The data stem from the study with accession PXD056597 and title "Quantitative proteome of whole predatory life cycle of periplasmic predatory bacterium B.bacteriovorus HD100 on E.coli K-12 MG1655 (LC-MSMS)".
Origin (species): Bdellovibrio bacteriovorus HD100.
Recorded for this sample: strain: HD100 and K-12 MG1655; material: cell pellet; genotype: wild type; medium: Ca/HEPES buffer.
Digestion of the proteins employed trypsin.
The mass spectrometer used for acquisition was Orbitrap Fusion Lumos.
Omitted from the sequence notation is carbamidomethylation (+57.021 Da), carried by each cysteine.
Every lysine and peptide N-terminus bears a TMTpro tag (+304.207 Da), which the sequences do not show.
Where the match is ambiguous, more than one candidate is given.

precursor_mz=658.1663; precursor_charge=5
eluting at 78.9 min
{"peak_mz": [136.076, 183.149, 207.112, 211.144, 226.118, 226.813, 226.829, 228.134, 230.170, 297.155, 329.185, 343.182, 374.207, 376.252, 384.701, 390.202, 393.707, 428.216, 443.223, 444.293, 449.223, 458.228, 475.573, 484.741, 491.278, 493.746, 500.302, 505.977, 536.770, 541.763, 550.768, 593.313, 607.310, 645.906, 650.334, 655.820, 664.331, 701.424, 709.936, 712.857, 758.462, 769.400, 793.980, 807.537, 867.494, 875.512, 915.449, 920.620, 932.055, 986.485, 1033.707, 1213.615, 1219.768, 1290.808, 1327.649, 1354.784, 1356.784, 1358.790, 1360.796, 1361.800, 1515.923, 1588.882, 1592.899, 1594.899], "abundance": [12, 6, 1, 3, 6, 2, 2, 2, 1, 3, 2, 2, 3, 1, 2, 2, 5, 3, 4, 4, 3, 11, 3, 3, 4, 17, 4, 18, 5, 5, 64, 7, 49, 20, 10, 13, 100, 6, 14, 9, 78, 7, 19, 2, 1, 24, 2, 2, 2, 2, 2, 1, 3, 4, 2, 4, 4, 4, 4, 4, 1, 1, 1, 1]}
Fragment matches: y4 at 807.537; y5 at 920.620; y6 at 1033.707; y8 at 1219.768; y9 at 1290.808; y9^2 at 645.906; y10^2 at 709.936; y11 at 1515.923; y11^2 at 758.462; y11^3 at 505.977; y12^2 at 793.980; y13^2 at 875.512; y14^2 at 932.055; b1 at 376.252; b2 at 491.278; b4^2 at 343.182; b5^2 at 393.707; b6 at 915.449; b6^2 at 458.228; b7 at 986.485; b7^2 at 493.746; b8^2 at 550.768; b9 at 1213.615; b9^2 at 607.310; b10 at 1327.649; b10^2 at 664.331; b11^2 at 712.857; b12^2 at 769.400; y10-17^2 at 701.424; b5-18^2 at 384.701; b6-18^2 at 449.223; b7-18^2 at 484.741; b8-18^2 at 541.763; b10-17^2 at 655.820; int. PL-28 at 183.149; int. PL at 211.144; int. PQ at 226.118; int. NL at 228.134; int. APQ at 297.155; int. PLY at 374.207; int. EANL at 428.216; imm. Y at 136.076
Call: ADGHTEANLNPLYAPQAGELLSLKR - very high, 99%
Monoisotopic mass: 3285.7967 Da; Mass error: -0.5 ppm; Intensity explained: 88%; Bond coverage: 19 of 24; Protein: oxoglutarate dehydrogenase (succinyl-transferring) (sucA, Q6MJP2); Residues: 65-89; Protein's organism: Bdellovibrio bacteriovorus; Order taken from the database: G3-H4, G18-E19, S22-R25